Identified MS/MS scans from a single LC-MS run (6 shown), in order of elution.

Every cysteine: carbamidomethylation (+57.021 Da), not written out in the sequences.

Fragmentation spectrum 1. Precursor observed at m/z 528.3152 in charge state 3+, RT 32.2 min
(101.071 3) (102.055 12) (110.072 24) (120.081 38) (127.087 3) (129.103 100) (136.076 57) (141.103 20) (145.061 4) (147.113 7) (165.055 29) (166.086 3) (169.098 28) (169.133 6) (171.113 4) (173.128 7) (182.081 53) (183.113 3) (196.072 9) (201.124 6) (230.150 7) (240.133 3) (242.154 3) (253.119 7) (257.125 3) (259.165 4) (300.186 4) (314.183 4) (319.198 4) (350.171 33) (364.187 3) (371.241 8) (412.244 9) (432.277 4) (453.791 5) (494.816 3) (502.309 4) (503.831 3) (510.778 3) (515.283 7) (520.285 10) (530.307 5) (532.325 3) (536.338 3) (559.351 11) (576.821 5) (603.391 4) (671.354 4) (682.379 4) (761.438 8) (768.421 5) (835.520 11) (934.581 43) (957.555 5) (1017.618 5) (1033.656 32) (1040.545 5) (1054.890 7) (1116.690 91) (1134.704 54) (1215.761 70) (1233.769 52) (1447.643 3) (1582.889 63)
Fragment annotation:
  182.081 y1
  253.119 y2
  350.171 y3
  171.113 b2
  835.520 b8
  934.581 b9
  1033.656 b10
  1134.704 b11
  1233.769 b12
  520.285 y10-H2O^2
  141.103 b3-H2O^2
  1116.690 b11-H2O
  559.351 b11-NH3^2
  1215.761 b12-H2O
  169.098 internal-PA
  173.128 internal-VT-CO
  183.113 internal-VT-H2O
  201.124 internal-VT
  110.072 immonium H
  136.076 immonium Y
Top candidate: LGKKVTHAVVTVPAY
Match probability: 99%
PTMs: none | Explained intensity: 59% | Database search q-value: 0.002 | Protein match: Endoplasmic reticulum chaperone BiP (Hspa5, P20029)

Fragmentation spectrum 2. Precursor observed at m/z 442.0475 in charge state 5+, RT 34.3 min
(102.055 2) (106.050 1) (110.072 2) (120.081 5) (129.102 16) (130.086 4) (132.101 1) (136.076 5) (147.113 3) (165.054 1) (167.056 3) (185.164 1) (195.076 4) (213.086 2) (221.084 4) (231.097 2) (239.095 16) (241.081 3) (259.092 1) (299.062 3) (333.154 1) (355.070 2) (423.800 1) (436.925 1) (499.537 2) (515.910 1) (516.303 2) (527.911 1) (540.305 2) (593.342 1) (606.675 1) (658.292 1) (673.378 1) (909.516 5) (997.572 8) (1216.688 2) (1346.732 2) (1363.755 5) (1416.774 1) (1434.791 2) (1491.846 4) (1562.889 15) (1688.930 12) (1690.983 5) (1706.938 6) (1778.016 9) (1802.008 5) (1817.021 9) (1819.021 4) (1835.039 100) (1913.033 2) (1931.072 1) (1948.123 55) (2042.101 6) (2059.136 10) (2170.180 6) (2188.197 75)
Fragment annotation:
  147.113 y1
  1216.688 y11
  1363.755 y12
  1491.846 y13
  1562.889 y14
  1690.983 y15
  1778.016 y16
  593.342 y16^3
  1835.039 y17
  1948.123 y18
  259.092 b2
  129.102 y1-H2O
  130.086 y1-NH3
  1346.732 y12-NH3
  673.378 y12-H2O^2
  1817.021 y17-H2O
  909.516 y17-NH3^2
  2059.136 y19-H2O
  241.081 b2-H2O
  2042.101 b19-H2O
  102.055 a1
  231.097 a2
  120.081 immonium F
Top candidate: EELGSKAKFAGRSFRNPLAK
Match probability: 90%
PTMs: none | Explained intensity: 59% | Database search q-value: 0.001 | Protein match: Alpha-enolase (Eno1, P17182)

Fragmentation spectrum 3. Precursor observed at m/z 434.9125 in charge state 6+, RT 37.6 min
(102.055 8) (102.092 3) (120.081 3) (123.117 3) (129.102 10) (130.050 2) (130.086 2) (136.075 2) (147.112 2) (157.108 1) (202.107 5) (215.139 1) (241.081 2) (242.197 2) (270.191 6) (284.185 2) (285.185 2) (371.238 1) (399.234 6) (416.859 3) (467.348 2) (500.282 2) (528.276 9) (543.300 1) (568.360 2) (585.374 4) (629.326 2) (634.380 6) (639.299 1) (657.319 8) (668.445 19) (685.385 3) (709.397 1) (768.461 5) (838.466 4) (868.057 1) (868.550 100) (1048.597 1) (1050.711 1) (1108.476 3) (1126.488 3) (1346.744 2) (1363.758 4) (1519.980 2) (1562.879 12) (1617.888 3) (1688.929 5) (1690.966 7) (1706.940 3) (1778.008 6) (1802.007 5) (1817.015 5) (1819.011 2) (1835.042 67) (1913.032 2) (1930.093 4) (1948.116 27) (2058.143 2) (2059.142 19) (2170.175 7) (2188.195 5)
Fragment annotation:
  147.112 y1
  1363.758 y12
  1562.879 y14
  1690.966 y15
  1778.008 y16
  1835.042 y17
  1948.116 y18
  270.191 b2
  399.234 b3
  528.276 b4
  657.319 b5
  129.102 y1-H2O
  130.086 y1-NH3
  1817.015 y17-H2O
  1930.093 y18-H2O
  2059.142 y19-H2O
  2188.195 y20-H2O
  242.197 a2
  371.238 a3
  500.282 a4
  629.326 a5
  102.055 immonium E
  120.081 immonium F
Top candidate: RIEEELGSKAKFAGRSFRNPLAK
Match probability: 90%
PTMs: none | Explained intensity: 51% | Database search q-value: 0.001 | Protein match: Alpha-enolase (Eno1, P17182)

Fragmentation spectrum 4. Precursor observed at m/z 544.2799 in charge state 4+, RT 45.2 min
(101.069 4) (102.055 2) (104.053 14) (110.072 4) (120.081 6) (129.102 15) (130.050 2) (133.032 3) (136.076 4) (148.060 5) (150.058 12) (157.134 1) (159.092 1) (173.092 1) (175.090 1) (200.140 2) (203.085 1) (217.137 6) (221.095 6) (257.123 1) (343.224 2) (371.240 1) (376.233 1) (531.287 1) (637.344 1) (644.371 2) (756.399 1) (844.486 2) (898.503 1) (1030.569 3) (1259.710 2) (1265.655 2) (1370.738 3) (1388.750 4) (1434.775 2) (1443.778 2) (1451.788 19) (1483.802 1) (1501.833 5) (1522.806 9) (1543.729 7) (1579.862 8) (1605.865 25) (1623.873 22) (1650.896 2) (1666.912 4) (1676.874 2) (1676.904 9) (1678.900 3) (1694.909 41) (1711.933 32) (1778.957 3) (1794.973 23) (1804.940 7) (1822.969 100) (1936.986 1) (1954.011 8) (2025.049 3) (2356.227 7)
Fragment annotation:
  150.058 y1
  221.095 y2
  376.233 b6^2
  1451.788 b12
  1623.873 b14
  1694.909 b15
  1822.969 b16
  1954.011 b17
  2025.049 b18
  203.085 y2-H2O
  1605.865 b14-H2O
  1676.904 b15-H2O
  1936.986 b17-NH3
  1666.912 a15
  1794.973 a16
  173.092 internal-AT
  104.053 immonium M
Top candidate: LRLRPDRVAMQDATAQMAM
Match probability: 90%
PTMs: none | Explained intensity: 63% | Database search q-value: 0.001 | Protein match: Aconitate hydratase, mitochondrial (Aco2, Q99KI0)

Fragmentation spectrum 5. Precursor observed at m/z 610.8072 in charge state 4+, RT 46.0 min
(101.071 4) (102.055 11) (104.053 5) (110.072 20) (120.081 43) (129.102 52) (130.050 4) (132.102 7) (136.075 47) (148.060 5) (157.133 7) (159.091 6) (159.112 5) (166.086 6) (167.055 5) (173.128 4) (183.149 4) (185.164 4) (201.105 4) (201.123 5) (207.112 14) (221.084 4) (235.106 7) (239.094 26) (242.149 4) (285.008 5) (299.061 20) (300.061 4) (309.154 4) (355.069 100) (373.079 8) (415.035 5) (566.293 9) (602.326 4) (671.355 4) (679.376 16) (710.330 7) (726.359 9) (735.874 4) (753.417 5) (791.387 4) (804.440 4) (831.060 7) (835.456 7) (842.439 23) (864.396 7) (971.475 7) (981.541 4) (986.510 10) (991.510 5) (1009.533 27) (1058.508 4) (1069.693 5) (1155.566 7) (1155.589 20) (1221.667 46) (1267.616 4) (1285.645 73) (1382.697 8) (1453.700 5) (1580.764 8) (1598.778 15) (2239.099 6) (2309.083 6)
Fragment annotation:
  132.102 y1
  566.293 y4
  679.376 y5
  842.439 y6
  971.475 y7
  1058.508 y8
  1155.566 y9
  1009.533 b9
  1285.645 b11
  1382.697 b12
  1598.778 b14
  726.359 b13-H2O^2
  1580.764 b14-H2O
  101.071 a1
  981.541 a9
  102.055 immonium E
  104.053 immonium M
  110.072 immonium H
  120.081 immonium F
  136.075 immonium Y
Top candidate: QRAKVAMSHFEPSEYIRYDL
Match probability: 90%
PTMs: none | Explained intensity: 42% | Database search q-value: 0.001 | Protein match: Aconitate hydratase, mitochondrial (Aco2, Q99KI0)

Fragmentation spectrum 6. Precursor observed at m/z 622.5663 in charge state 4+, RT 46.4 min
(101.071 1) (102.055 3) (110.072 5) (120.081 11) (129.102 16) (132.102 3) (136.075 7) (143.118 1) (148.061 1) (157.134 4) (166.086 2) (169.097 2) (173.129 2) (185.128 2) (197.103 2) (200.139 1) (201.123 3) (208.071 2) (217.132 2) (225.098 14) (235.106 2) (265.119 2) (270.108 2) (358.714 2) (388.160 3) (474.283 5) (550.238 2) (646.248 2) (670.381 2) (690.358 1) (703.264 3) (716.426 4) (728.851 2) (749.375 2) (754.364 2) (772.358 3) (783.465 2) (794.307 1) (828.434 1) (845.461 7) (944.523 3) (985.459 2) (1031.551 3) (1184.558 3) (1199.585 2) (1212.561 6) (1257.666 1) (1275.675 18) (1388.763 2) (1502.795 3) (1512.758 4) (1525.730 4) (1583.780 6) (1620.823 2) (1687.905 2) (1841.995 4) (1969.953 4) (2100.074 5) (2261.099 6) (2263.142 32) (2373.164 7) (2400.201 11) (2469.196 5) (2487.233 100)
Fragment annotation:
  132.102 y1
  474.283 y3
  716.426 y5
  358.714 y5^2
  845.461 y6
  944.523 y7
  1031.551 y8
  1275.675 y10
  1388.763 y11
  1502.795 y12
  1687.905 y14
  1841.995 y16
  2100.074 y18
  2263.142 y19
  2400.201 y20
  225.098 b2
  388.160 b3
  646.248 b5
  703.264 b6
  550.238 b10^2
  1212.561 b11
  728.851 b13^2
  772.358 b14^2
  828.434 y6-NH3
  1257.666 y10-H2O
  1525.730 b14-H2O
  197.103 a2
  1184.558 a11
  2487.233 precursor
  235.106 internal-FS
  102.055 immonium E
  110.072 immonium H
  120.081 immonium F
  136.075 immonium Y
Top candidate: SHYEEGPGKNLPFSVENKWRL
Match probability: 99%
PTMs: none | Explained intensity: 75% | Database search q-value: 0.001 | Protein match: Cytochrome c oxidase subunit 7C, mitochondrial (Cox7c, P17665)

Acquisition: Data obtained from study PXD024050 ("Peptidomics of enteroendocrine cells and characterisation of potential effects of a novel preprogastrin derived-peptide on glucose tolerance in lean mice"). The sample under study is from Mus musculus. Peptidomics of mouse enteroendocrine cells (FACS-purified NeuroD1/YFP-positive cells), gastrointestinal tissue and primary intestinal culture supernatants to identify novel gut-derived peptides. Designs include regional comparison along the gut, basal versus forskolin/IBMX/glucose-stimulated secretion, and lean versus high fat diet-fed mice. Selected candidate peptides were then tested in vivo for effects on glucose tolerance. Digestion: none; peptides measured without protease treatment. Recorded on Q Exactive.